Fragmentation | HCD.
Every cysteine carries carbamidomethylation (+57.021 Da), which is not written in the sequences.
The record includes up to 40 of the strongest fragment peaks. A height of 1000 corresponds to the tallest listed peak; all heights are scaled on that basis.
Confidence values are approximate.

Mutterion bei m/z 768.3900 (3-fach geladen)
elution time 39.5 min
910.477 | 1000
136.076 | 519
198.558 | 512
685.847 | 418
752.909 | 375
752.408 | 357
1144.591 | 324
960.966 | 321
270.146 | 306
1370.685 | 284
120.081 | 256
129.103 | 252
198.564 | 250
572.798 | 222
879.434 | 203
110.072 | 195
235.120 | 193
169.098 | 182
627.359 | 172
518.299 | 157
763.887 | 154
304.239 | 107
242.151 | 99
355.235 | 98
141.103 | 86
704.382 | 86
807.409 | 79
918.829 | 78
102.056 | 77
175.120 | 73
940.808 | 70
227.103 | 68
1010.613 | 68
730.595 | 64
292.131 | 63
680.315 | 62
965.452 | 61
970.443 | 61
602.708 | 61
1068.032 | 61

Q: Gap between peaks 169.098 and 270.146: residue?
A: The step is 101.048; threonine (T) has residue mass 101.048 and matches it.

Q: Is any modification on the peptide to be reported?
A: None to report.

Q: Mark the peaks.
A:
| m/z | ion |
|---|---|
| 175.120 | y1 |
| 627.359 | y5 |
| 910.477 | y8 |
| 1144.591 | y10 |
| 572.798 | y10(2+) |
| 1370.685 | y12 |
| 685.847 | y12(2+) |
| 763.887 | y14(2+) |
| 807.409 | y15(2+) |
| 879.434 | y17(2+) |
| 960.966 | y18(2+) |
| 1068.032 | y20(2+) |
| 169.098 | b2 |
| 270.146 | b3 |
| 141.103 | a2 |
| 242.151 | a3 |
| 227.103 | internal PE |
| 235.120 | internal PH |
| 102.056 | immonium E |
| 110.072 | immonium H |
| 136.076 | immonium Y |

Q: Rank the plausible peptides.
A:
#1 PATLYGSSGVPEPHPGEPVQQR (99%)